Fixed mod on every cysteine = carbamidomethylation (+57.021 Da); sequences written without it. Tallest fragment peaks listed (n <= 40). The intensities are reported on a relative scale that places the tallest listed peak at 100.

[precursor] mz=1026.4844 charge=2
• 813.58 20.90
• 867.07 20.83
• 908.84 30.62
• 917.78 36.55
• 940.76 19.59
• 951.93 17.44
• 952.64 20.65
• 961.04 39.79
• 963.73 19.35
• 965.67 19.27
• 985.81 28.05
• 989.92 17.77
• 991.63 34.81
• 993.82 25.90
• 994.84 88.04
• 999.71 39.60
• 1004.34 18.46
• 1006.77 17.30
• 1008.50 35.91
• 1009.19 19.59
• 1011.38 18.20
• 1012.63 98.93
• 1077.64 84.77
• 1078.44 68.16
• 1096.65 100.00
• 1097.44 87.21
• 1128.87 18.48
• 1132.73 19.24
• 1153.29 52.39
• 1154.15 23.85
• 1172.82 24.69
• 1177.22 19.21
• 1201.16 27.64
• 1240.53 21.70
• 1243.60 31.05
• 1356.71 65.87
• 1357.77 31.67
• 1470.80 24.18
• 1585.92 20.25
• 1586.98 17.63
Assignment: YKAISDELDHALNDM(+15.99)TSI
Confidence: confident, 99%
Calculated monoisotopic mass: 2050.9517 Da
Share of listed intensity explained: 21%
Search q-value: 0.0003
From protein: Tropomyosin alpha-3 chain (Tpm3, P21107)
Location: 268-285
Species: Mus musculus
Fragment assignments:
y10: 1132.73
b10: 1172.82
b11: 1243.60
b12: 1356.71
b13: 1470.80
b14: 1585.92
b15²⁺: 867.07
b17²⁺: 961.04
b12 M+1: 1357.77
b14 M+1: 1586.98

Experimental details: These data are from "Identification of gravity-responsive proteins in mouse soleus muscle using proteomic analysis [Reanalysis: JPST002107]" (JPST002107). Material from Mus musculus was analysed. Proteins were digested with trypsin. Which instrument and fragmentation? LTQ Orbitrap Elite and CID. Expect fragment mass errors of up to 0.5 m/z.